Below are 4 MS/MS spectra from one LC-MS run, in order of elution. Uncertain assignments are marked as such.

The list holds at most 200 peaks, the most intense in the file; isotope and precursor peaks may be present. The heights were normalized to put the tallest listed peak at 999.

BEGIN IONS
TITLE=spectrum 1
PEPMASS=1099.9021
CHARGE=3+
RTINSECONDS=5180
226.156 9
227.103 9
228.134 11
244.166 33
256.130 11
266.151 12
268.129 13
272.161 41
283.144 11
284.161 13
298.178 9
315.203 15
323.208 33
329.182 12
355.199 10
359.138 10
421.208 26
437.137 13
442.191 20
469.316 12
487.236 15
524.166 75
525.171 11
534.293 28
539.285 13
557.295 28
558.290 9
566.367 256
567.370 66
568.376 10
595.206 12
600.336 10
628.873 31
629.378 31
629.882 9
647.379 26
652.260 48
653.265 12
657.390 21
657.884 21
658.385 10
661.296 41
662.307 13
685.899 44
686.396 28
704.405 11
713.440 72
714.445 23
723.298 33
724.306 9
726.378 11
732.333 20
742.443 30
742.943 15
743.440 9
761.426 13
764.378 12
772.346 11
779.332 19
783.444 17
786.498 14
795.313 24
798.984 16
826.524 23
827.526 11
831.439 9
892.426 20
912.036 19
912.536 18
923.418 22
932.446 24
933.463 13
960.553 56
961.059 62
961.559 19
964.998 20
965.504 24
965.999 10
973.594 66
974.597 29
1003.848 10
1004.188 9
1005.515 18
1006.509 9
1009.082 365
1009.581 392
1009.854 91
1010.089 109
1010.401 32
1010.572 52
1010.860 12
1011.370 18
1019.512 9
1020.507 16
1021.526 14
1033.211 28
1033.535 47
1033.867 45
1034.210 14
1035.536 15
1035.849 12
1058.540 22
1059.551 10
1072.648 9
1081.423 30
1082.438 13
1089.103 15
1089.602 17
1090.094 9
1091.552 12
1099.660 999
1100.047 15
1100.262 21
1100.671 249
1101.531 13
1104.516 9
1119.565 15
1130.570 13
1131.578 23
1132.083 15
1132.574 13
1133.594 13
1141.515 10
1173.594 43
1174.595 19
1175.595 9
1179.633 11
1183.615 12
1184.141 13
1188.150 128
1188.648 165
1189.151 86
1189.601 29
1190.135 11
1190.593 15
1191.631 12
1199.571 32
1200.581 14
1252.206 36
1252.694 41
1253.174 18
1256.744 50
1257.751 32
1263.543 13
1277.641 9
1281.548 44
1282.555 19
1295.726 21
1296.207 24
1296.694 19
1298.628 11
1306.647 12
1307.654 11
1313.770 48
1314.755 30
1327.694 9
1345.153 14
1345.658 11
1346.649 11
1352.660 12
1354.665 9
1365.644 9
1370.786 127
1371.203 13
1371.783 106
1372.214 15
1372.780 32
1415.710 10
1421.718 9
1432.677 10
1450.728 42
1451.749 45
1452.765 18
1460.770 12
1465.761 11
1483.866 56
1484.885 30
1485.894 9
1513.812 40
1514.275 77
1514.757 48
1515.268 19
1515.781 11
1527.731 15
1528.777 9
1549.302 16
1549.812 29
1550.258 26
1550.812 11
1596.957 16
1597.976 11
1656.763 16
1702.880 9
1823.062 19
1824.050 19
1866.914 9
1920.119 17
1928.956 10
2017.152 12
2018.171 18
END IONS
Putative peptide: TVAPSTC[Trioxidation]SKPTC[Carbamidomethyl]PPPELLGGPSVFIFPPKPK [fairly high]
Calculated monoisotopic mass: 3296.6825 Da; Error: +0.6 ppm
Matched peaks:
- 244.166: y2
- 469.316: y4
- 566.367: y5
- 713.440: y6
- 826.524: y7
- 973.594: y8
- 1072.648: y9
- 1256.744: y11
- 628.873: y11^2+
- 1313.770: y12
- 657.390: y12^2+
- 1370.786: y13
- 685.899: y13^2+
- 1483.866: y14
- 742.443: y14^2+
- 1596.957: y15
- 798.984: y15^2+
- 1823.062: y17
- 912.036: y17^2+
- 1920.119: y18
- 960.553: y18^2+
- 2017.152: y19
- 1009.082: y19^2+
- 1089.103: y20^2+
- 1188.150: y22^2+
- 1252.206: y23^2+
- 1295.726: y24^2+
- 1371.203: y25^2+
- 1421.718: y26^2+
- 1549.302: y29^2+
- 272.161: b3
- 557.295: b6
- 795.313: b8
- 923.418: b9
- 1281.548: b12
- 226.156: y2-18
- 1179.633: y22-17^2+
- 539.285: b6-18
- 1263.543: b12-18
- 1104.516: b22-18^2+
- 227.103: int(PE)
- 228.134: int(LGG)
- 256.130: int(APS)
- 266.151: int(PSV-18)
- 284.161: int(PSV)
- 323.208: int(PPK)
- 355.199: int(VAPS)
- 359.138: int(PTC[Carbamidomethyl])
- 421.208: int(PPPE)
- 437.137: int(PSTC[Trioxidation])
- 487.236: int(KPTC[Carbamidomethyl])
- 524.166: int(PSTC[Trioxidation]S)
- 534.293: int(PPPEL)
- 647.379: int(PPPELL)
- 652.260: int(PSTC[Trioxidation]SK)
- 525.171: int(PSTC[Trioxidation]S) M+1
- 567.370: y5 M+1
- 568.376: y5 M+2
- 629.378: y11^2+ M+1
- 629.882: y11^2+ M+2
- 653.265: int(PSTC[Trioxidation]SK) M+1
- 686.396: y13^2+ M+1
- 714.445: y6 M+1
- 742.943: y14^2+ M+1
- 743.440: y14^2+ M+2
- 827.526: y7 M+1
- 912.536: y17^2+ M+1
- 961.059: y18^2+ M+1
- 961.559: y18^2+ M+2
- 974.597: y8 M+1
- 1009.581: y19^2+ M+1
- 1010.089: y19^2+ M+2
- 1089.602: y20^2+ M+1
- 1188.648: y22^2+ M+1
- 1189.151: y22^2+ M+2
- 1257.751: y11 M+1
- 1282.555: b12 M+1
- 1371.783: y13 M+1
- 1372.780: y13 M+2
- 1549.812: y29^2+ M+1
- 2018.171: y19 M+1

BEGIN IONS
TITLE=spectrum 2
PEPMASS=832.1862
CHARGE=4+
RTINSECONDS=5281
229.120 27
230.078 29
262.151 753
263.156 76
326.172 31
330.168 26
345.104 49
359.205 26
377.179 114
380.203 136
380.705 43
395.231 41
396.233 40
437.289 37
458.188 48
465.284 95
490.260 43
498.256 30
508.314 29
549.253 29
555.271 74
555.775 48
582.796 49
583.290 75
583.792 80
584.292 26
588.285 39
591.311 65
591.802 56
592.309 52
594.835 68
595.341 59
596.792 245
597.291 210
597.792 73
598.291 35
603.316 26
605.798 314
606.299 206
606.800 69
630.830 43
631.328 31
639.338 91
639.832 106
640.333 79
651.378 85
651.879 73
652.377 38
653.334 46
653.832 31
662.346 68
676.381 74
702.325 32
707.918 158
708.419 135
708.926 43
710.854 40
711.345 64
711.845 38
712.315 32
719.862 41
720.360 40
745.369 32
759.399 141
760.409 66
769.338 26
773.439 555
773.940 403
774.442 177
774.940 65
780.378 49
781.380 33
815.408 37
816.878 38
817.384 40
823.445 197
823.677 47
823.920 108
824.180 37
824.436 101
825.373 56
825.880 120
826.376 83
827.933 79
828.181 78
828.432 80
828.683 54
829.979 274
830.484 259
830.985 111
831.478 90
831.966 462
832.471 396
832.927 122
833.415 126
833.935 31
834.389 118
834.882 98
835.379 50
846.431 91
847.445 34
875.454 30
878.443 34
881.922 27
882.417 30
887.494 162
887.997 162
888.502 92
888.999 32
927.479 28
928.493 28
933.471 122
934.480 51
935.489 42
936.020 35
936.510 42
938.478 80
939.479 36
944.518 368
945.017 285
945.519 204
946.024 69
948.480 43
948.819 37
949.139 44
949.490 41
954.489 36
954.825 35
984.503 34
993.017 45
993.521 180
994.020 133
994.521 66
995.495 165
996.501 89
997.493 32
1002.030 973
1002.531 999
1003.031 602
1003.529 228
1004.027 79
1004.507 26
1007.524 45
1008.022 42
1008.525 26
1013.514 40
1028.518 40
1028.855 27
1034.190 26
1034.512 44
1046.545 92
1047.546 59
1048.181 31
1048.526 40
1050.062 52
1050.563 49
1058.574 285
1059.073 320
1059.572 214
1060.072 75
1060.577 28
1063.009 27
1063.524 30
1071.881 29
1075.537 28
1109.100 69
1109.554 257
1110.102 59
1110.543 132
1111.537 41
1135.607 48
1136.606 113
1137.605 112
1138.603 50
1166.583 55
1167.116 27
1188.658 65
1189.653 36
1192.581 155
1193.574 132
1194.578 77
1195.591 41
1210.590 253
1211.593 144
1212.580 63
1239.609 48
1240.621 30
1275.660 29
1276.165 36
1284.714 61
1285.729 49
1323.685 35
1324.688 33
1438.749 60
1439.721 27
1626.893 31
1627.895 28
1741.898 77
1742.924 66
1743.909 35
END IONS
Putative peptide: unassigned

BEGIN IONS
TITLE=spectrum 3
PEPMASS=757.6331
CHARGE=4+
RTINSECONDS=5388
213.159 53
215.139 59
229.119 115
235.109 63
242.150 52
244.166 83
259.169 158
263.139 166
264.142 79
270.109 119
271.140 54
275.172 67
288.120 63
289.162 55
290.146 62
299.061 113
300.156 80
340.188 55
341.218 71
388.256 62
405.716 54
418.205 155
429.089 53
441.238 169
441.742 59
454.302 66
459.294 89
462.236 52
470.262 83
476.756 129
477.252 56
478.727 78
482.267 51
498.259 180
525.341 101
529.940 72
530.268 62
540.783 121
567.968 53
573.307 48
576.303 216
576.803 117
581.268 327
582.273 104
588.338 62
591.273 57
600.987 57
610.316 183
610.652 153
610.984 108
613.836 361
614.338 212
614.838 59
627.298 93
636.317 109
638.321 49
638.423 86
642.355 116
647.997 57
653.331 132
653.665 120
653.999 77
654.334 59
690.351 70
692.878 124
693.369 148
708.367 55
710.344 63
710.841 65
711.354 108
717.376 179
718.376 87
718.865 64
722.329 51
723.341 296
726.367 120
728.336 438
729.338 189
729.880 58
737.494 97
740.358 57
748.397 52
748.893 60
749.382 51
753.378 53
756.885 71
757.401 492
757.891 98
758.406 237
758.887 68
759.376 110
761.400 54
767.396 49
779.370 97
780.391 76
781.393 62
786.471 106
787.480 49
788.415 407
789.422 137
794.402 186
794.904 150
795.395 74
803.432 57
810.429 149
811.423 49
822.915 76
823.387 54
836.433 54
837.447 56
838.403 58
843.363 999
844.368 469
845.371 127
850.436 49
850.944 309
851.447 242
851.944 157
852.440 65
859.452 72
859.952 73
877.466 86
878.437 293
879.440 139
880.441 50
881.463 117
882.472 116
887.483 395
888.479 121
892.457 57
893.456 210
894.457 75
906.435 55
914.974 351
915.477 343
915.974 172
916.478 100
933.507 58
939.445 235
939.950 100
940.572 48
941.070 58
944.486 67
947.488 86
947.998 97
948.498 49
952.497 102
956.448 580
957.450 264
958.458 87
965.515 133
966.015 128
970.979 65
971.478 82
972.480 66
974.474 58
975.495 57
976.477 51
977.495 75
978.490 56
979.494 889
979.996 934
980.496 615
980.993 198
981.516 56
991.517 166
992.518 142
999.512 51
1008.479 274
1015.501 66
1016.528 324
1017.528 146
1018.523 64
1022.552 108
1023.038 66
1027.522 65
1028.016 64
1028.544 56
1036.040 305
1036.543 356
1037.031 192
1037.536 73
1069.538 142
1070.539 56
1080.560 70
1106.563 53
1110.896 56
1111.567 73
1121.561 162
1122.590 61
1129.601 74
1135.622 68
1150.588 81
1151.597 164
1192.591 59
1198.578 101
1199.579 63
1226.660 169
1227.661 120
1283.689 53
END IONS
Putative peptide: LAQM[Oxidation]GGLHIVVHADELQELIDFYQDR with an M+1 precursor [fairly high]
Calculated monoisotopic mass: 3025.4968 Da; Source protein: Clathrin heavy chain (WBGene00272192, A0A2A6BAN3); Position in protein: 1268-1293; Taxon: Pristionchus pacificus
Matched peaks:
- 290.146: y2
- 418.205: y3
- 581.268: y4
- 728.336: y5
- 843.363: y6
- 956.448: y7
- 478.727: y7^2+
- 1069.538: y8
- 1198.578: y9
- 1135.622: b11
- 729.880: b14^2+
- 794.402: b15^2+
- 529.940: b15^3+
- 850.944: b16^2+
- 914.974: b17^2+
- 610.316: b17^3+
- 979.494: b18^2+
- 653.331: b18^3+
- 1036.040: b19^2+
- 591.273: y9-17^2+
- 711.354: y11-18^2+
- 970.979: b18-17^2+
- 1027.522: b19-17^2+
- 582.273: y4 M+1
- 610.652: b17^3+ M+1
- 610.984: b17^3+ M+2
- 653.665: b18^3+ M+1
- 653.999: b18^3+ M+2
- 654.334: b18^3+ M+3
- 729.338: y5 M+1
- 794.904: b15^2+ M+1
- 844.368: y6 M+1
- 845.371: y6 M+2
- 851.447: b16^2+ M+1
- 851.944: b16^2+ M+2
- 852.440: b16^2+ M+3
- 915.477: b17^2+ M+1
- 915.974: b17^2+ M+2
- 916.478: b17^2+ M+3
- 957.450: y7 M+1
- 958.458: y7 M+2
- 971.478: b18-17^2+ M+1
- 979.996: b18^2+ M+1
- 980.496: b18^2+ M+2
- 980.993: b18^2+ M+3
- 1028.016: b19-17^2+ M+1
- 1036.543: b19^2+ M+1
- 1070.539: y8 M+1
- 1199.579: y9 M+1

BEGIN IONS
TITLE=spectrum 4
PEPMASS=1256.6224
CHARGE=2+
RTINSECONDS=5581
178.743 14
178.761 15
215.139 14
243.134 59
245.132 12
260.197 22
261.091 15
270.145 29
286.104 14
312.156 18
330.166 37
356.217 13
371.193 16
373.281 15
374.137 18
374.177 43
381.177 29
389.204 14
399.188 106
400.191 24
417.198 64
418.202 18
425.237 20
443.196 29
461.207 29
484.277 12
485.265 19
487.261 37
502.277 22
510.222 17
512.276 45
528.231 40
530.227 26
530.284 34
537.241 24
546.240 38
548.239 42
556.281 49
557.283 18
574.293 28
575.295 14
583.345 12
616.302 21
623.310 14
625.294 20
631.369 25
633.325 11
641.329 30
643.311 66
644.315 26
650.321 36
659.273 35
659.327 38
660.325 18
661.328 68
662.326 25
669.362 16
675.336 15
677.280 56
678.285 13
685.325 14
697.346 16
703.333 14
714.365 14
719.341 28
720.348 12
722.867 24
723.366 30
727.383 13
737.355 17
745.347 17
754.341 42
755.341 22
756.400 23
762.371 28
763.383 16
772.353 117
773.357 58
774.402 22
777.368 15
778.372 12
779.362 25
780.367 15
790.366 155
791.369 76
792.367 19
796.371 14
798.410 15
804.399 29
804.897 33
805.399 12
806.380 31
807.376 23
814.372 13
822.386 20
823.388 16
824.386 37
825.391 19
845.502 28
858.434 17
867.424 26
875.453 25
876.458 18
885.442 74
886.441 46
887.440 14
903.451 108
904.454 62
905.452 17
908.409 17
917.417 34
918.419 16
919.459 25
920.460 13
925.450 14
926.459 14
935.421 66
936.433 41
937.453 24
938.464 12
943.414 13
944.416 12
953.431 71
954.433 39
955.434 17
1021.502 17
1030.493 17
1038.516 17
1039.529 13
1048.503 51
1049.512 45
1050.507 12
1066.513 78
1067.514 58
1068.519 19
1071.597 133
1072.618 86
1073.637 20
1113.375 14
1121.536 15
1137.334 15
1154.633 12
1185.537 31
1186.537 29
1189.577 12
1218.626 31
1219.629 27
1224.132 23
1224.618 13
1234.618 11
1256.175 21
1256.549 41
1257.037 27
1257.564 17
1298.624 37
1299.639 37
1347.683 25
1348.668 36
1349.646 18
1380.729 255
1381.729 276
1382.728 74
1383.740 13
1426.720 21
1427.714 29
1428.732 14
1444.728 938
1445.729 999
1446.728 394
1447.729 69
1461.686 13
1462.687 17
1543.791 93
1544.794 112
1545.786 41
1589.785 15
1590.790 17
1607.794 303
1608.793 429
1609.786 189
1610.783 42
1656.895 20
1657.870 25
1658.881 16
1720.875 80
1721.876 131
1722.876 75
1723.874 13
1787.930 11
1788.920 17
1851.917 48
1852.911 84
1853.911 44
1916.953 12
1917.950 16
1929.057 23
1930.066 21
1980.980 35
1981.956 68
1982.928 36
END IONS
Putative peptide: IESSIEMLYPEM[Oxidation]PETLEELLK with an M+2 precursor [high]
Calculated monoisotopic mass: 2509.2219 Da
Matched peaks:
- 260.197: y2
- 373.281: y3
- 631.369: y5
- 845.502: y7
- 1071.597: y9
- 1218.626: y10
- 1347.683: y11
- 1444.728: y12
- 722.867: y12^2+
- 1607.794: y13
- 804.399: y13^2+
- 1720.875: y14
- 1851.917: y15
- 243.134: b2
- 330.166: b3
- 417.198: b4
- 530.284: b5
- 659.327: b6
- 790.366: b7
- 903.451: b8
- 1066.513: b9
- 1154.633: y10-64
- 1380.729: y12-64
- 1426.720: y12-18
- 1427.714: y12-17
- 1543.791: y13-64
- 1589.785: y13-18
- 1787.930: y15-64
- 1916.953: y16-64
- 1038.516: y17-18^2+
- 312.156: b3-18
- 399.188: b4-18
- 512.276: b5-18
- 772.353: b7-18
- 885.442: b8-18
- 1048.503: b9-18
- 215.139: a2
- 389.204: a4
- 762.371: a7
- 875.453: a8
- 356.217: int(ELL)
- 374.137: int(PEM[Oxidation])
- 374.177: int(IEM)
- 461.207: int(SIEM)
- 485.265: int(LEEL)
- 487.261: int(IEML)
- 537.241: int(EMLY)
- 400.191: b4-18 M+1
- 418.202: b4 M+1
- 660.325: b6 M+1
- 661.328: b6 M+2
- 662.326: b6 M+3
- 723.366: y12^2+ M+1
- 773.357: b7-18 M+1
- 791.369: b7 M+1
- 792.367: b7 M+2
- 804.897: y13^2+ M+1
- 805.399: y13^2+ M+2
- 876.458: a8 M+1
- 886.441: b8-18 M+1
- 887.440: b8-18 M+2
- 904.454: b8 M+1
- 905.452: b8 M+2
- 1049.512: b9-18 M+1
- 1050.507: b9-18 M+2
- 1067.514: b9 M+1
- 1068.519: b9 M+2
- 1219.629: y10 M+1
- 1381.729: y12-64 M+1
- 1382.728: y12-64 M+2
- 1383.740: y12-64 M+3
- 1445.729: y12 M+1
- 1446.728: y12 M+2
- 1447.729: y12 M+3
- 1544.794: y13-64 M+1
- 1545.786: y13-64 M+2
- 1590.790: y13-18 M+1
- 1608.793: y13 M+1
- 1609.786: y13 M+2
- 1610.783: y13 M+3
- 1721.876: y14 M+1
- 1722.876: y14 M+2
- 1723.874: y14 M+3
- 1788.920: y15-64 M+1
- 1852.911: y15 M+1
- 1853.911: y15 M+2
- 1917.950: y16-64 M+1

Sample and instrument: The study covers Caenorhabditis briggsae and Pristionchus pacificus. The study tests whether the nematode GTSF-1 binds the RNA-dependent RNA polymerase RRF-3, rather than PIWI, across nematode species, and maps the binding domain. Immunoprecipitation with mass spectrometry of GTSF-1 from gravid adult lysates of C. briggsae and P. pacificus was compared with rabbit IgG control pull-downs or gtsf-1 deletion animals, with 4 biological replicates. Proteins were cut into peptides with trypsin. Spectra from Q Exactive Plus, fragmentation method HCD.